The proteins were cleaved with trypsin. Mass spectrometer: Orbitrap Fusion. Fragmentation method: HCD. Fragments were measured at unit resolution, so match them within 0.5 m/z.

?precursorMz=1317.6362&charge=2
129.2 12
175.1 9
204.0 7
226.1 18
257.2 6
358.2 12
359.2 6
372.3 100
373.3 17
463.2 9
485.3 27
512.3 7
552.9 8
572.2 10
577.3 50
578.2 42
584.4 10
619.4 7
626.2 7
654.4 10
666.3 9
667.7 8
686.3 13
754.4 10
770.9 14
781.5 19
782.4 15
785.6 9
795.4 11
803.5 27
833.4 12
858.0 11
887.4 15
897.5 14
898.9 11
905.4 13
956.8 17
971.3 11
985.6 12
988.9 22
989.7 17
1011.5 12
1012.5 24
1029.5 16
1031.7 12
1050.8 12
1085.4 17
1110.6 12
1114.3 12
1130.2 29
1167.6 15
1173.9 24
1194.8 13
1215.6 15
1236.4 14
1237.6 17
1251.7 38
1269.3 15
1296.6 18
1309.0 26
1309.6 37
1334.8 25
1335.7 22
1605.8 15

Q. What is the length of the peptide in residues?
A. 25 residues.

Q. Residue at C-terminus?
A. The residue is lysine (K).

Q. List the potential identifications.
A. NSSSPVSLDAAPPDSVNVYRDQSTK - very strong, 99%

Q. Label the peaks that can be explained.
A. y1-H2O (129.2), b4-H2O (358.2), y4 (463.2), b6 (572.2), b8-H2O (754.4), y14++ (803.5), b9 (887.4), y7 (897.5), b11-H2O (1011.5), b11-NH3 (1012.5), b11 (1029.5), y9 (1110.6), y21++ (1130.2), y24-H2O++ (1251.7), y11 (1296.6), prec-H2O++ (1309.0), prec-NH3++ (1309.6), y14 (1605.8)

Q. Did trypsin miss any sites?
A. The missed-cleavage count is 1, with no cut after R20.